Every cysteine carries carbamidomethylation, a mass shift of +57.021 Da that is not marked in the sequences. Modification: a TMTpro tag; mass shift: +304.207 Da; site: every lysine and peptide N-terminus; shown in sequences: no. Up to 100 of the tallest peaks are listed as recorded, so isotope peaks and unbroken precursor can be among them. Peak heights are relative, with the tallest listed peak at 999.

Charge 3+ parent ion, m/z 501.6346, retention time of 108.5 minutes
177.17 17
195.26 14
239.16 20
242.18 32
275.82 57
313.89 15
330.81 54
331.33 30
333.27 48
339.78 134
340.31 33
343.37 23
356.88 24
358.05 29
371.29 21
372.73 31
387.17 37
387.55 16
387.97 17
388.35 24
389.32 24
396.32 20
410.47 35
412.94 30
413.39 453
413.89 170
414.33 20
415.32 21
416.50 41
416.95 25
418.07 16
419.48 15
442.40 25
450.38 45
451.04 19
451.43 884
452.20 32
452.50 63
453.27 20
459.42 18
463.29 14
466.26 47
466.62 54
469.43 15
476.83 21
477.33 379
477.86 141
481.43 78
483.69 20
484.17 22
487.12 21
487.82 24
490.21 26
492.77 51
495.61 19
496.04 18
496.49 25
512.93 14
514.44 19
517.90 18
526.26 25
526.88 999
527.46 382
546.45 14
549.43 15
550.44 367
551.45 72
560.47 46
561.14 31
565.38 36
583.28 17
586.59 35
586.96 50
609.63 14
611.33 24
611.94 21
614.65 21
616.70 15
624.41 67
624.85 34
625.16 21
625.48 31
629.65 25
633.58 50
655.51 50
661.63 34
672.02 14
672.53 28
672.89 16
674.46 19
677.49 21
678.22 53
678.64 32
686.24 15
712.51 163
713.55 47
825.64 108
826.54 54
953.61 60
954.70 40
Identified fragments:
451.43 → y1
413.39 → b4++
477.33 → b6++
550.44 → y2
339.78 → y4++
825.64 → b4
551.45 → y2 isotope
953.61 → b6
826.54 → b4 isotope
954.70 → b6 isotope
565.38 → b2
Peptide matches:
#1 FIMEAGVK (85%)
PTMs: only the fixed ones
Calculated monoisotopic mass: 1501.8824 Da
Mass error: -0.3 ppm
Explained intensity: 38%
Cleavages seen: 4 of 7
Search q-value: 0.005
Precursor neutral mass: 1501.882 Da

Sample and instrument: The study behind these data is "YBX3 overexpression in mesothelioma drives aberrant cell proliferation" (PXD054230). The sample was sourced from Homo sapiens. The study examines changes in RNA-binding proteins in malignant pleural mesothelioma using orthogonal organic phase separation (OOPS). Interfaces (RNA-bound proteins) and inputs (total proteome) of three patient-derived mesothelioma cell lines and healthy primary control cells grown under standard conditions were TMT-multiplexed and analysed, with each deposited result covering all cell lines. Experimental condition: material: cultured cells; extract: OOPS interface (RNA-bound proteins); mixed conditions: mesothelioma patient-derived cell lines 7T, 8T, 13T and healthy primary control cells. The proteins underwent trypsin digestion. The fragmentation method was CID, and the measurements were made on Orbitrap Fusion Lumos. Expect fragment mass errors of up to 0.5 m/z.